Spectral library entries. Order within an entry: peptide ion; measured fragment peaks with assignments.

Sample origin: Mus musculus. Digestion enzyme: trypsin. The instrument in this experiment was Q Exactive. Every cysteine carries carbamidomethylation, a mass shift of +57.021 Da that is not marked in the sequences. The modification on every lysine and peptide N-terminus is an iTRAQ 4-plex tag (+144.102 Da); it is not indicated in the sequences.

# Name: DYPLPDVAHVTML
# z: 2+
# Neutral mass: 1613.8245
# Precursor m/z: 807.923
          MZ         Int.   assignment
======================================
     110.071          950       imm(H)
     120.081          630
     130.065           74
     136.076          189       imm(Y)
     145.109          118  cleaved tag
     159.091           74
     175.119          116
     183.149           63
     197.092          113
     201.123          117
     209.103           77
     209.139          106
     211.144           70
     213.087          104
     215.103          338
     221.129           66
     229.118          212
     237.135          134
     247.144          116
     249.123           88
     260.137          324           b1
     274.151           55
     284.160           59
     291.215          217
     308.172          135      int VAH
     312.155          168      int PDV
     316.165          119
     334.175          230
     344.160          792
     357.140          124
     362.171         1000
     376.187           84
     383.194           81     int PDVA
     388.269          115
     389.180           70
     395.203           56           a2
     402.247          111
     404.299           71
     423.199          255           b2
     461.239          465
     477.240          126
     485.284           99
     492.256           91           a3
     520.252          309           b3
     522.291           70    int PLPDV
     562.796           99
     576.793          147         b9++
     593.330           85   int PLPDVA
     605.343          139           a4
     614.339           57
     633.337          623           b4
     660.346          268
     667.847           82    b11-H2O++
     688.362           71
     689.390           65
     718.390           87
     730.391           94           b5
     785.395           82
     788.463           94
     845.417          428           b6
     944.486          232           b7
    1015.523          489           b8
    1027.512           65
    1358.669           82
Match confidence: very high, 99%

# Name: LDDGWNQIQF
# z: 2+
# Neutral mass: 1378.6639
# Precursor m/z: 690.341
          MZ         Int.   assignment
======================================
     101.071           78       imm(Q)
     110.071           80
     120.081          226       imm(F)
     130.065           67
     136.076          149
     145.109          103  cleaved tag
     154.048           67
     158.093           61
     159.092          167       imm(W)
     166.086          129           y1
     175.119          368
     195.059           91
     197.128           55
     201.123           67
     209.092           85
     223.053          146
     226.083           50
     228.052           72
     231.113           55
     242.055          167
     243.060         1000
     245.077           59
     245.124           65
     271.023          157
     272.172           77
     276.134          271       y2-H2O
     277.118          275       y2-NH3
     281.007           70
     288.203          125
     291.215          203
     299.018           53
     301.013          106
     316.114          198
     319.023           67
     338.135           91
     339.029           57
     341.026          122
     352.180           93
     365.010          153
     366.177           61
     373.221          115           b2
     383.020          272
     401.031           53
     429.144           55
     446.272          657
     488.248          248           b3
     512.747           66
     517.237           90
     545.270          277           b4
     549.077          101
     561.298           72
     575.291           57
     664.306           65
     672.333          193
     703.354          207           a5
     716.335           80
     731.348          167           b5
     815.423           84
     845.391          253           b6
     862.413           78
     956.418           62       b7-NH3
     973.451          221           b7
    1020.440           71
    1092.424           78
Match confidence: very high, 99%

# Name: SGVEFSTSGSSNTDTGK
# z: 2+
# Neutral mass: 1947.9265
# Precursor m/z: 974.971
          MZ         Int.   assignment
======================================
     101.088           27
     109.916           28
     121.883           26
     123.787           29
     126.817           29
     133.327           35
     135.709           32
     136.580           30
     138.055           49
     139.926           30
     145.109          235  cleaved tag
     153.281           31
     156.681           37
     163.472           30
     163.834           34
     175.119           44
     178.212           73
     185.115           36
     201.087           77
     204.146           74           a1
     208.753           38
     228.183           89
     232.141          130           b1
     239.665           39
     289.163          135           b2
     291.214          472           y1
     317.882           41
     335.872           42
     348.236          226           y2
     357.138           49
     360.236          417           a3
     362.254           48
     388.231          381           b3
     388.266           79
     404.299          107
     405.258          110
     430.245           47
     449.284          636           y3
     489.279           65           a4
     501.353          255
     517.274          629           b4
     564.310          133           y4
     565.017           42
     577.197           43
     636.350          131           a5
     657.363           69
     664.342          145           b5
     665.354           49           y5
     702.368          114
     703.366         1000
     723.374           47           a6
     727.693           56
     733.369           52       b6-H2O
     751.376           61           b6
     779.397           76           y6
     831.467           61
     866.435           87           y7
     957.482           71
    1010.492           99           y9
    1097.527           78          y10
    1685.128           49
    1886.967           56
Match confidence: very high, 99%

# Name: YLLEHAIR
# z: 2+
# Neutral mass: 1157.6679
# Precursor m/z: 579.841
          MZ         Int.   assignment
======================================
     102.055           45       imm(E)
     110.071          193       imm(H)
     120.081           67
     136.076          141       imm(Y)
     145.109          345  cleaved tag
     158.092           57       y1-NH3
     163.118           83
     175.119          391           y1
     209.103           74       int HA
     246.157           37
     258.192           34
     267.109           43       int EH
     280.178           90           a1
     288.203           56           y2
     291.215          202
     303.179           28
     308.172          238           b1
     311.201           34
     312.177           32
     319.217           71
     333.215           65
     338.146           42      int EHA
     359.240           96           y3
     375.759           44
     380.192           33      int LEH
     386.726           29
     389.758           59
     392.263           42
     393.265           81           a2
     400.725          179         b5++
     405.258           30
     408.708           35
     421.257          111           b2
     436.242           55         b6++
     451.230           65     int LEHA
     479.272           85       y4-NH3
     480.221           46
     488.247           43
     488.285           30
     496.299          329           y4
     506.346           34           a3
     534.341           88           b3
     551.294           51
     564.314           76
     603.309           33
     625.342          199           y5
     628.344           31
     634.321           28
     656.339           49
     663.384          190           b4
     699.383           31
     727.379           95
     738.426          312           y6
     745.349           68
     772.451           30           a5
     778.507           30
     800.442           59           b5
     834.491           28       y7-NH3
     840.462           48
     851.510          489           y7
     871.475           44           b6
     944.533           38
     997.548           71
    1014.573         1000
Match confidence: very high, 99%